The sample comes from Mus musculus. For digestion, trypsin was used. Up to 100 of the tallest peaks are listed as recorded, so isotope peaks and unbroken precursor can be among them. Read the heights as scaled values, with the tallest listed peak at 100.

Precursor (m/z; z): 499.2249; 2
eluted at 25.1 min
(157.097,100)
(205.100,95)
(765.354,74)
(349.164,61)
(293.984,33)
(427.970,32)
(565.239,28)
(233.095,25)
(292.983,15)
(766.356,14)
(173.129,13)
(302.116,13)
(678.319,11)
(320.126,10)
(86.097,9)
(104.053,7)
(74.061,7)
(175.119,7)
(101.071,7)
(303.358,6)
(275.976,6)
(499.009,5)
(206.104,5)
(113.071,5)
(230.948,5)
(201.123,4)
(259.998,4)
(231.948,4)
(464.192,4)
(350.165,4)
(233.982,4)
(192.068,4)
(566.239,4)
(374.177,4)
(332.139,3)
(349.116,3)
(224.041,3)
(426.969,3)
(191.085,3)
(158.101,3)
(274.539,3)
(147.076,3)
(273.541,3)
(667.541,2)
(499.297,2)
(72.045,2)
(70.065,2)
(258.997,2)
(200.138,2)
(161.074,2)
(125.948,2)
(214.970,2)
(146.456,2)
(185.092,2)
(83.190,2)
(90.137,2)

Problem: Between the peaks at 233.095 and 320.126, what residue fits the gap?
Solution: Difference 87.031, in line with serine (S) (residue mass 87.032).

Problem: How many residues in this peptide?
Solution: Length: 8 residues.

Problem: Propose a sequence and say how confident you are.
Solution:
1. TMSITDC[Propionamide]R | 99%

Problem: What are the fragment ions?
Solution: 74.061 a1 | 86.097 immonium L/I | 104.053 immonium M | 173.129 internal-SI-CO | 175.119 y1 | 201.123 internal-SI | 205.100 a2 | 206.104 a2 13C | 233.095 b2 | 302.116 b3-H2O | 320.126 b3 | 332.139 y2-NH3 | 349.164 y2 | 350.165 y2 13C | 374.177 y6-H2O(2+) | 464.192 y3 | 565.239 y4 | 566.239 y4 13C | 678.319 y5 | 765.354 y6 | 766.356 y6 13C